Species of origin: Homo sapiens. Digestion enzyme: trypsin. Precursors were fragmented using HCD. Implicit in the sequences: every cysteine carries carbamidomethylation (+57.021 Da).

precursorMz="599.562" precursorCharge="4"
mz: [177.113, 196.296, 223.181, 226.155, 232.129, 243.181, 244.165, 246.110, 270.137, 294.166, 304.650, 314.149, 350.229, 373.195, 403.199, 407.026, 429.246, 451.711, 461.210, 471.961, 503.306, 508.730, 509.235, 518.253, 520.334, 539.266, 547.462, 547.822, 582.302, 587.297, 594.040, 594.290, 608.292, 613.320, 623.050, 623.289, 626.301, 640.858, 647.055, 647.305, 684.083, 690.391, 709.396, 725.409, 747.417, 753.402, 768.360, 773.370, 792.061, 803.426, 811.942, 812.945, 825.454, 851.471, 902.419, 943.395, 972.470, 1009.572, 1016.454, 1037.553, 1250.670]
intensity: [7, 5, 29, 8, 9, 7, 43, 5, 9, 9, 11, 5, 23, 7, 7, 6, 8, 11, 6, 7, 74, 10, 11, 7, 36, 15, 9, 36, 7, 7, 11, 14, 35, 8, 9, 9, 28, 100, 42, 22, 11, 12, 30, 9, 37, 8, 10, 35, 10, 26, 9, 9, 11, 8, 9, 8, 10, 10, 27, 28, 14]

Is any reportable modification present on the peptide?
No, nothing to report.

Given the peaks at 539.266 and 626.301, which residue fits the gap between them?
The separation is 87.035, consistent with serine (S) at residue mass 87.032.

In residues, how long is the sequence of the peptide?
The peptide is 22 residues long.

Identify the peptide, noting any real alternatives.
* RHSSASFENVWLRPGELGGAPK - 0.99

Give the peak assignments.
{"244.165": "y_2", "429.246": "y_5", "825.454": "y_9", "547.822": "y_11++", "640.858": "y_12++", "690.391": "y_13++", "747.417": "y_14++", "811.942": "y_15++", "294.166": "b_2", "539.266": "b_5", "270.137": "b_5++", "626.301": "b_6", "773.370": "b_7", "902.419": "b_8", "451.711": "b_8++", "1016.454": "b_9", "508.730": "b_9++", "226.155": "y_2-H2O", "803.426": "y_15-NH3++", "608.292": "b_6-H2O", "304.650": "b_6-H2O++", "246.110": "internal SSA", "509.235": "b_9++ isotope"}

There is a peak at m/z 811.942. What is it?
Peak at m/z 811.942, assigned y_15++: the last 15 residues (ENVWLRPGELGGAPK), charge 2+.

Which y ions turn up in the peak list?
y2, y5, y9, y11, y12, y13, y14 and y15.

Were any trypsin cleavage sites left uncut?
Cleavage was missed after R1, for a total of 1.